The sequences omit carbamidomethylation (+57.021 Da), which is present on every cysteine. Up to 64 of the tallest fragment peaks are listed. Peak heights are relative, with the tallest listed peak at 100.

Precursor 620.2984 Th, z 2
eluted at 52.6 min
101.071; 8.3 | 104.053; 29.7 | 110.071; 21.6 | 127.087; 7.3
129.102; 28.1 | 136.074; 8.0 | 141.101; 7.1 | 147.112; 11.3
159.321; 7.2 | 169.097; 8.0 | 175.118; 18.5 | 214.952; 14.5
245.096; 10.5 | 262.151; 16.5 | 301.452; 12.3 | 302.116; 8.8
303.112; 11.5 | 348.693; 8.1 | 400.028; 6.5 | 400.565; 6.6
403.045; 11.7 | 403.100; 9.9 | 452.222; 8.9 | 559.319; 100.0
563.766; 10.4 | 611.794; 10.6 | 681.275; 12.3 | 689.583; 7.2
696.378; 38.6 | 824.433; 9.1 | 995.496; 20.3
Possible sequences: {"(+42.01)-AMGNQHPSISR": "99%"}
Modified residues: acetylation on the N-terminus | Chemical formula: C50H82N18O17S | Theoretical neutral mass: 1238.5826 Da | Precursor error: -0.3 ppm | Bond coverage: 8 of 10 | Residues the ladder does not order: P7-I9
Assigned peaks: y1 (175.12); y2 (262.15); y5 (559.32); y6 (696.38); y6++ (348.69); y7 (824.43); y9 (995.50); y10++ (563.77); b2 (245.10); b3 (302.12); b6 (681.28); MGN internal (303.11); immonium Q (101.07); immonium M (104.05); immonium H (110.07)

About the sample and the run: Species sampled: Sus scrofa domesticus. Digestion enzyme: trypsin. The measurements used Q Exactive HF as the mass spectrometer and HCD for fragmentation.